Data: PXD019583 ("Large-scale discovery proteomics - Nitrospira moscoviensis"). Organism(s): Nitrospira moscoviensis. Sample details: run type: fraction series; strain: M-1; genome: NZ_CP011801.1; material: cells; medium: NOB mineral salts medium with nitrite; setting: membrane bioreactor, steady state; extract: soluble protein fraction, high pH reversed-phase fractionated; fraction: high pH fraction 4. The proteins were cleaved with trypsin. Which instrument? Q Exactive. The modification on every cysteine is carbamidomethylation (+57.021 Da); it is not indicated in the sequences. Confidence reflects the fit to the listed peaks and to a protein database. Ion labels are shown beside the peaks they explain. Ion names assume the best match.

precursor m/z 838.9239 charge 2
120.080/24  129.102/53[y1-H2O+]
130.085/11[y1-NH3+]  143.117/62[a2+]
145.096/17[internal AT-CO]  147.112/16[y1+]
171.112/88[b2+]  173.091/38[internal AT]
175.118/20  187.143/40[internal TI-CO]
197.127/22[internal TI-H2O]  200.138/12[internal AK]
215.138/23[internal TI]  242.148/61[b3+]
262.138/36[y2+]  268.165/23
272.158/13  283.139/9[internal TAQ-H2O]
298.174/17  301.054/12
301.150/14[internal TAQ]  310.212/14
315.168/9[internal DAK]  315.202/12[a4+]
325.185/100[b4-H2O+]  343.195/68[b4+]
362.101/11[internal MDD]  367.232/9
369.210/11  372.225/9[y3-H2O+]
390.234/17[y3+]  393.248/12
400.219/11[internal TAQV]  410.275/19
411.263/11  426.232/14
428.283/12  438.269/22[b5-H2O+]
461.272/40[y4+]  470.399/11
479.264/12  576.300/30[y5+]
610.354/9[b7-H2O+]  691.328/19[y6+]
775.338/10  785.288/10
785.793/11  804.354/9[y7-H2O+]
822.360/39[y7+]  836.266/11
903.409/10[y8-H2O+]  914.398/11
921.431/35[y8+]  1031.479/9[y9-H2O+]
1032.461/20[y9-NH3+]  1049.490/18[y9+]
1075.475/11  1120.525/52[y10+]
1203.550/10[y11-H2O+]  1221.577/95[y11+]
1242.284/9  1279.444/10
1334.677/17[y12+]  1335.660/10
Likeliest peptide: GLATITAQVMDDAKDK, probability 0.99
Theoretical neutral mass: 1675.8451 Da | Matched intensity: 78% | Backbone bonds with an ion: 14 of 15 | Source protein: Light-independent protochlorophyllide reductase subunit B-like C-terminal domain-containing protein (NITMOv2_0340, A0A0K2G743) | Location: 230-245 | Measured neutral mass: 1675.833 Da